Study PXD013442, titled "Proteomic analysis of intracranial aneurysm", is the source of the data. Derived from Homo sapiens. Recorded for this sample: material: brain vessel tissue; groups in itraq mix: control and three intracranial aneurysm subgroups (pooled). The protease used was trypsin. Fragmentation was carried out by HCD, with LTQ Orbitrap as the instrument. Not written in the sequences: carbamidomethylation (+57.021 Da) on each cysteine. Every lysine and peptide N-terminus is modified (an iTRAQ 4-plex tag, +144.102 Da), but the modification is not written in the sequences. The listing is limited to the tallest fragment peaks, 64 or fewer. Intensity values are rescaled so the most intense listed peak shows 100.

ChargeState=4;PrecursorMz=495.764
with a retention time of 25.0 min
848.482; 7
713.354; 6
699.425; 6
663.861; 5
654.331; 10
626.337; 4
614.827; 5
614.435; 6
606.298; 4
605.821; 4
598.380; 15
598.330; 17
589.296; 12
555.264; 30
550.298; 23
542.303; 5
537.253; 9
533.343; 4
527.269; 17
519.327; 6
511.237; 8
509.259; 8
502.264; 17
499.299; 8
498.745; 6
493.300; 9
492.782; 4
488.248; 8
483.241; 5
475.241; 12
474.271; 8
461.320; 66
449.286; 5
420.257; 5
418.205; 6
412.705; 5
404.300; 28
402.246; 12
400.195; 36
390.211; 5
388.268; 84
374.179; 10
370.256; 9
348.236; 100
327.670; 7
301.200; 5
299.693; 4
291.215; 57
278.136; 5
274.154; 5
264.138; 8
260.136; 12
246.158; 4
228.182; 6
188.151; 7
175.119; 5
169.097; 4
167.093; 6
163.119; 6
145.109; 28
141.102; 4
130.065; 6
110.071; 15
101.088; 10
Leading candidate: DGTHVVENVDATHIGK (99%)
Mods: only the fixed ones; Formula: C79[13C]6H138N24[15N]2O28; Calculated mass: 1979.0316 Da; Intensity explained: 52%; Source protein: Coagulation factor XIII A chain (F13A1, P00488); Observed mass: 1979.027 Da
Labelled peaks:
| m/z | ion |
|---|---|
| 348.236 | y2 |
| 461.320 | y3 |
| 291.215 | y1 |
| 400.195 | b3-H2O |
| 555.264 | b4 |
| 145.109 | intact tag |
| 527.269 | a4 |
| 598.380 | y4 |
| 110.071 | imm. H |
| 260.136 | b1 |
| 654.331 | b5 |
| 537.253 | b4-H2O |
| 327.670 | b5 2+ |
| 699.425 | y5 |
| 418.205 | b3 |
| 498.745 | b8 2+ |
| 390.211 | a3 |
| 278.136 | b4 2+ |
| 663.861 | y11 2+ |
| 299.693 | y4 2+ |
| 626.337 | a5 |
| 492.782 | y8 2+ |